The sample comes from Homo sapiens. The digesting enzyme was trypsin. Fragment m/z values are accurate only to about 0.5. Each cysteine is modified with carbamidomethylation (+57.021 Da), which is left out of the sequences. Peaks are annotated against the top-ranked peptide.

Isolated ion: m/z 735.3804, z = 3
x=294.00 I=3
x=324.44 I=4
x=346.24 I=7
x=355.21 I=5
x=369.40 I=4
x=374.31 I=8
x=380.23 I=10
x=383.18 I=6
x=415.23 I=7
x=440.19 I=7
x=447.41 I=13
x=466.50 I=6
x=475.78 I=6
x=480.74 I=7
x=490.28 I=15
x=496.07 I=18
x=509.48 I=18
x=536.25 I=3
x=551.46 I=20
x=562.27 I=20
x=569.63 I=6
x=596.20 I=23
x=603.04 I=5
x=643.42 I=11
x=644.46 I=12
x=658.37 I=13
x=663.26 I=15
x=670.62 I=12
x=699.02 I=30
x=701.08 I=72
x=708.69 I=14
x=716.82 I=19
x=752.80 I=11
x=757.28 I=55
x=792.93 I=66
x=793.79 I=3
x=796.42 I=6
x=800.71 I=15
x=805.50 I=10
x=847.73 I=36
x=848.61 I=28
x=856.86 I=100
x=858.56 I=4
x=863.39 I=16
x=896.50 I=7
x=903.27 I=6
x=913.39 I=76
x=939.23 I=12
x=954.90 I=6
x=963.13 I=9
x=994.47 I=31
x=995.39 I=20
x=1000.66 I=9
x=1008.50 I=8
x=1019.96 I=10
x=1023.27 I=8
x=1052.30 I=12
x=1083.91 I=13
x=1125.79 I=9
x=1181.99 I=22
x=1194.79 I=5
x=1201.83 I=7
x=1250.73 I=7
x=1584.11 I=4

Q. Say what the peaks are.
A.
294.00: y2
1000.66: y8
643.42: y11++
757.28: y14++
1584.11: y15
792.93: y15++
856.86: y16++
913.39: y17++
994.47: y18++
1052.30: y19++
380.23: b3
805.50: b7
490.28: y4-H2O
847.73: y16-H2O++

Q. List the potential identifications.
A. TDM[Dioxidation]IQALGGVEGILEHTLFK
Estimated probability: 90%

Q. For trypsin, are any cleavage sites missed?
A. Missed sites: 0.

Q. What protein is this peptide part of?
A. Pre-mRNA-processing-splicing factor 8 (PRPF8, Q6P2Q9), residues 1472 to 1491.